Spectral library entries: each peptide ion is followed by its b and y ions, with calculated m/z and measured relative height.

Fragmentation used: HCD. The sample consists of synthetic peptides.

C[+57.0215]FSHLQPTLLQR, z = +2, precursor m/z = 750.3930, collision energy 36
1192.680 | 16 <y10+>
1105.648 | 15 <y9+>
968.589 | 61 <y8+>
855.505 | 65 <y7+>
773.340 | 13 <b6+>
727.446 | 100 <y6+>
645.281 | 16 <b5+>
630.393 | 4 <y5+>
596.844 | 2 <y10++>
553.327 | 11 <y9++>
532.197 | 21 <b4+>
529.346 | 2 <y4+>
416.262 | 6 <y3+>
395.138 | 13 <b3+>
308.106 | 10 <b2+>
303.178 | 7 <y2+>
175.119 | 21 <y1+>

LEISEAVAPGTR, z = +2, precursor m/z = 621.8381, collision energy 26
1129.585 | 2 <y11+>
1000.542 | 41 <y10+>
887.458 | 83 <y9+>
813.435 | 5 <b8+>
800.426 | 30 <y8+>
742.398 | 7 <b7+>
671.383 | 62 <y7+>
643.330 | 12 <b6+>
600.346 | 55 <y6+>
572.293 | 5 <b5+>
565.296 | 1 <y11++>
501.278 | 83 <y5+>
500.775 | 11 <y10++>
444.233 | 1 <y9++>
443.250 | 8 <b4+>
430.241 | 67 <y4+>
400.717 | 1 <y8++>
356.218 | 19 <b3+>
333.188 | 2 <y3+>
276.167 | 1 <y2+>
243.134 | 100 <b2+>
175.119 | 4 <y1+>

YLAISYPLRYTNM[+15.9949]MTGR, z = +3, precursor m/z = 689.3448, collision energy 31
951.982 | 8 <y16++>
895.440 | 100 <y15++>
859.921 | 36 <y14++>
803.379 | 67 <y13++>
759.863 | 16 <y12++>
678.332 | 27 <y11++>
348.192 | 32 <b3+>
277.155 | 59 <b2+>
175.119 | 9 <y1+>